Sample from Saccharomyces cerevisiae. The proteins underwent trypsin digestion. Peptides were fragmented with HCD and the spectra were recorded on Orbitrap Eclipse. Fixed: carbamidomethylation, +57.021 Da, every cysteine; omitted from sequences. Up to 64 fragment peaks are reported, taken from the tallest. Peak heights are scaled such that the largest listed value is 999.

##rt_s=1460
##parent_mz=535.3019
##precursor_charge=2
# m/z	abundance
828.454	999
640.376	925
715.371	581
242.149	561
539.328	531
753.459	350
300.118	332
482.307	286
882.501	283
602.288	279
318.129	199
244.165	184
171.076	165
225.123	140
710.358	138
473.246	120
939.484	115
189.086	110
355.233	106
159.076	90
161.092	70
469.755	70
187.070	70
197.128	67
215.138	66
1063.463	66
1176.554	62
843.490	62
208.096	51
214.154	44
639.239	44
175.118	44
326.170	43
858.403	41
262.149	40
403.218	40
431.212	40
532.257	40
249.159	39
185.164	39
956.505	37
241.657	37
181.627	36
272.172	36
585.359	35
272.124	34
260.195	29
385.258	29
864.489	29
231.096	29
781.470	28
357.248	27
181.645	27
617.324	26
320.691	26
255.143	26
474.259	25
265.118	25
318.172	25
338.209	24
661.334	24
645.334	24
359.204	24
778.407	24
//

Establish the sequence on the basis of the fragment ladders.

The 2+ precursor at m/z 535.3019 corresponds to a neutral mass of 1068.589 Da.

From the C-terminus, the y series, with water plus one proton (19.018) as its origin:
y1 175.118: +156.100 = R
y2 272.172: +97.054 = P
y3 359.204: +87.032 = S
y4 473.246: +114.042 = N
y5 602.288: +129.042 = E
y6 715.371: +113.083 = L/I
y7 828.454: +113.083 = L/I
y8 956.505: +128.051 = Q
Whole peptide (MH+) minus the last y ion: 113.09 = L/I

For the b series, read from the N-terminus and start from a proton (1.007):
b2 242.149: +241.142 = a gap that fits L/I + Q (order open)
b3 355.233: +113.084 = L/I

The matching peptide is LQIIENSPR; 1068.593 Da is its calculated mass. The masses do not tell L from I, so that choice is not read from the ladders.

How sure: high, 99%
Peak annotations: 175.118 is y1, 214.154 is a2, 225.123 is b2-NH3, 242.149 is b2, 255.143 is y2-NH3, 272.172 is y2, 338.209 is b3-NH3, 355.233 is b3, 359.204 is y3, 469.755 is y8-H2O^2+, 473.246 is y4, 602.288 is y5, 715.371 is y6, 828.454 is y7, 939.484 is y8-NH3, 956.505 is y8